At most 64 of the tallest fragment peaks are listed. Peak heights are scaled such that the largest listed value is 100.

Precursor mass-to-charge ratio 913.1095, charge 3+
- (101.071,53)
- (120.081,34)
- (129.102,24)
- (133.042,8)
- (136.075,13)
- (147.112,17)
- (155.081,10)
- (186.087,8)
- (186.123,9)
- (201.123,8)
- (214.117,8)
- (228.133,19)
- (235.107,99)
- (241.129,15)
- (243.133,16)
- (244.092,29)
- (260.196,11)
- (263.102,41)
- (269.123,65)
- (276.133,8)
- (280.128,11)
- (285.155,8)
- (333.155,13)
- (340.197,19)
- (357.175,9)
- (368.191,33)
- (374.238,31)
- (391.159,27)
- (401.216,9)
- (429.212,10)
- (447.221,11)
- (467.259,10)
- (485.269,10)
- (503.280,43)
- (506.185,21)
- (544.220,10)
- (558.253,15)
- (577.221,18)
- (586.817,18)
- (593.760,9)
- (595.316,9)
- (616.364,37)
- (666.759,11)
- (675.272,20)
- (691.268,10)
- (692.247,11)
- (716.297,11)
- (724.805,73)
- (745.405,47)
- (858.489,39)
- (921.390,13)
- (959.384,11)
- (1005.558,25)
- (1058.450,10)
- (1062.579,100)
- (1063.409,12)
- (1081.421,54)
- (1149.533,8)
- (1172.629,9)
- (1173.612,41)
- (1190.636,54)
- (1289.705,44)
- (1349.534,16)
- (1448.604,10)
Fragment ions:
mz,ion
147.11,y1 +K
260.20,y2 +L
374.24,y3 +N
503.28,y4 +E
616.36,y5 +I
745.41,y6 +E
858.49,y7 +I
1005.56,y8 +F
1062.58,y9 +G
1190.64,y10 +Q
1289.71,y11 +V
263.10,b2 +DF
391.16,b3 +Q
506.19,b4 +D
577.22,b5 +A
692.25,b6 +D
921.39,b8 +KT
1081.42,b9 +C(+57.02)
1349.53,b12 +PGN
675.27,b12++
1448.60,b13 +V
724.81,b13++
129.10,y1-H2O
485.27,y4-H2O
1172.63,y10-H2O
1173.61,y10-NH3
586.82,y10-H2O++
1063.41,b9-H2O
666.76,b12-NH3++
716.30,b13-NH3++
235.11,a2
155.08,int PG
186.09,int QG
186.12,int NV-CO
214.12,int NV
228.13,int VQ
243.13,int IE
244.09,int QD
269.12,int PGN
276.13,int FQ
285.16,int VQG
333.16,int QGF
357.18,int IEN
368.19,int PGNV
447.22,int GFIE
467.26,int PGNVV
595.32,int PGNVVQ
101.07,imm. Q
120.08,imm. F
133.04,imm. C(cam)
Assignment: DFQDADKTC(+57.02)PGNVVQGFIEIENLK
Match confidence: confident, 99%
PTMs: carbamidomethylation on C9; Molecular formula: C119H185N31O41S; Error: +0.1 ppm; Share of listed intensity explained: 89%; Source protein: Dipeptidyl peptidase 2-like (LOC116302681, A0A6P8ILP8); Order taken from the database: D1-F2, K7-T8, P10-N12

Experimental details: Sample: Actinia fragacea. Sample conditions: material: nematocysts; extract: SDT buffer protein extract, trypsin digest. Peptides were produced with trypsin as the protease. The peptides were measured on Q Exactive HF.